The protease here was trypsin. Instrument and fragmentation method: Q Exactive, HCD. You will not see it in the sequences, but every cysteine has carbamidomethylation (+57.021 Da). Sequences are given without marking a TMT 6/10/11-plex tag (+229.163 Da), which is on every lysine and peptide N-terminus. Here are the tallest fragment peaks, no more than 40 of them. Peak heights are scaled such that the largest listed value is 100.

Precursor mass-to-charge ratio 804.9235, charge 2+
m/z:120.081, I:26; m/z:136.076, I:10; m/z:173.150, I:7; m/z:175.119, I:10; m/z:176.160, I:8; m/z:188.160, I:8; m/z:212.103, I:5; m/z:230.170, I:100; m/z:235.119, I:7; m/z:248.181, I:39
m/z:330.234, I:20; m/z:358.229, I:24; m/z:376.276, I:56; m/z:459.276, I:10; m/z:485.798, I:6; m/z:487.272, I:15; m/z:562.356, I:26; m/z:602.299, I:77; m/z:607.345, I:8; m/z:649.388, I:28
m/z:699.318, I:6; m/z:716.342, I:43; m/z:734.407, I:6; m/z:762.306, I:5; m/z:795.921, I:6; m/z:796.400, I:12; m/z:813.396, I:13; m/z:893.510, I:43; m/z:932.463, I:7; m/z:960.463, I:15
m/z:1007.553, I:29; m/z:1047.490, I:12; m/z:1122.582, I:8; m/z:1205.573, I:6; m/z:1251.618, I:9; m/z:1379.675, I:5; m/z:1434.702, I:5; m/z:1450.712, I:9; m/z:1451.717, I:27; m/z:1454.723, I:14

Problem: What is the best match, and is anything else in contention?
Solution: QEDNPFSWK (prob. 99%)

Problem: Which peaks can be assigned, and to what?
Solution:
* 120.081 = imm(F)
* 212.103 = int NP
* 230.170 = intact tag
* 330.234 = a1
* 358.229 = b1
* 376.276 = y1
* 459.276 = a2
* 487.272 = b2
* 562.356 = y2
* 602.299 = b3
* 649.388 = y3
* 699.318 = b4-NH3
* 716.342 = b4
* 795.921 = precursor-H2O++
* 813.396 = b5
* 893.510 = y5
* 932.463 = a6
* 960.463 = b6
* 1007.553 = y6
* 1047.490 = b7
* 1122.582 = y7
* 1251.618 = y8